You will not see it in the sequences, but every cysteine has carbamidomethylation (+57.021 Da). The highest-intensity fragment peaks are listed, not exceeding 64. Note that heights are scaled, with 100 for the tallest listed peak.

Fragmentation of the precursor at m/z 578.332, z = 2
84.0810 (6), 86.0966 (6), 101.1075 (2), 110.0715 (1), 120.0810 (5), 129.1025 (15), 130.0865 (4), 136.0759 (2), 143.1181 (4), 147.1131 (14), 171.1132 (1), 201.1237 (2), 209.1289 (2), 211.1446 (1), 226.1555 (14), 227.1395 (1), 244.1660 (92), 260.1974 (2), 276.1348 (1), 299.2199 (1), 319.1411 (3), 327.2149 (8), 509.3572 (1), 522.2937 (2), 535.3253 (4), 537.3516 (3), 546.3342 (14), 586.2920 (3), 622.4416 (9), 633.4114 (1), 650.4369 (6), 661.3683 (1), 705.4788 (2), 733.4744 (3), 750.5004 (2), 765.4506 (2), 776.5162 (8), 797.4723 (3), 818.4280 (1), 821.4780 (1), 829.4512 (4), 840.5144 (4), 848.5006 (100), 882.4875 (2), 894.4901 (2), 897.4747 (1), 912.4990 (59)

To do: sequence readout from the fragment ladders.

Precursor m/z 578.332 at 2+ works out to 1154.649 Da neutral mass.

We read the y series from the C-terminus, starting from water plus a proton (19.018):
y1 147.1131: +128.0953 = K
y2 244.1660: +97.0529 = P
y? 829.4512: +585.2852 = a stretch of undetermined residues
End of the y ladder to MH+: 326.21 = a stretch of undetermined residues

Series: b; read from: N-terminus; start: a proton (1.007):
b2 171.1132: +170.1059 = perhaps A + V, or G + L/I (order unknown)
b3 327.2149: +156.1017 = R
b5 537.3516: +210.1367 = perhaps L/I + P (order unknown)
b6 650.4369: +113.0853 = L/I
b7 797.4723: +147.0354 = M(+15.99)
b8 912.4990: +115.0267 = D
Taking water and the last b ion from MH+ leaves 225.15 = perhaps K + P (order unknown)

Reading, N- to C-terminus: <gap 170.1059>R<gap 210.1367>LM[Oxidation]DPK (unresolved stretches are given as masses). Read L as L or I.

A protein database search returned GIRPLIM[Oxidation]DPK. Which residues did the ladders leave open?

GI accounts for the 170.1059 gap (calc. 170.106).
PL accounts for the 210.1367 gap (calc. 210.137).
Whole peptide: calculated 1154.648 Da, measured 1154.649.

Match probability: 0.99
Peak labels: y1 (147.11); y2 (244.17); y7 (829.45); b2 (171.11); b3 (327.21); b5 (537.35); b6 (650.44); b7 (797.47); b8 (912.50); y1-H2O (129.10); y1-NH3 (130.09); y2-H2O (226.16); y2-NH3 (227.14); y7-CH4SO (765.45); b6-NH3 (633.41); b7-CH4SO (733.47); b8-CH4SO (848.50); b8-H2O (894.49); a2 (143.12); a3 (299.22); a5 (509.36); a6 (622.44); prec-CH4SO^2 (546.33); internal PL (211.14); internal PLIM[Oxidation]D (586.29); imm(K-NH3) (84.08); imm(L/I) (86.10); imm(K) (101.11)